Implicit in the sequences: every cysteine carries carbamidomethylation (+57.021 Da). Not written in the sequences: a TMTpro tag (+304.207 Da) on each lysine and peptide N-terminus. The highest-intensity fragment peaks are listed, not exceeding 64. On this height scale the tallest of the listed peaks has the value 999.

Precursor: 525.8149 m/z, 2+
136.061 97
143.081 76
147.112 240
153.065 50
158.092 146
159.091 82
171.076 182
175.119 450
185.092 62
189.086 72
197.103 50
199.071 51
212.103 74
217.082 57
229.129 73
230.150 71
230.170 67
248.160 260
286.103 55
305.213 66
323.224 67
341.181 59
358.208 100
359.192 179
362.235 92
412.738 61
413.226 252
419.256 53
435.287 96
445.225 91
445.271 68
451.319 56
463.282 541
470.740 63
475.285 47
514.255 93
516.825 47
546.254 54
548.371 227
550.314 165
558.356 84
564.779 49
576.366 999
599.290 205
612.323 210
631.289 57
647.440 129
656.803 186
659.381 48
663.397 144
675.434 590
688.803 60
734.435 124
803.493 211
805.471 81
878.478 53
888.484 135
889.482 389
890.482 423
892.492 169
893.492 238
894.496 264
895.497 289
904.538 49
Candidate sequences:
- SSALAAAR [0.90]
Mods: only the fixed ones; Monoisotopic mass: 1049.6154 Da; Precursor error: -0.1 ppm; Share of listed intensity explained: 13%; Bonds covered: 6 of 7; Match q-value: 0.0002; Neutral mass: 1049.615 Da; Order taken from the database: S2-A3
Assignments: 175.12: y1+ +R | 659.38: y7+ | 550.31: b3+ +SSA | 663.40: b4+ +L | 734.44: b5+ +A | 805.47: b6+ +A | 158.09: y1-NH3+ | 229.13: y2-NH3+ | 305.21: intact tag

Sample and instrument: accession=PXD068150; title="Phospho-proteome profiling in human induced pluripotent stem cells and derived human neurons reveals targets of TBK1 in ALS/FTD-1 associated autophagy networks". The material is from Homo sapiens. Conditions of this sample: method: TMTpro 18-plex, Orbitrap HCD MS2. The protease used was trypsin. Fragmentation used: HCD.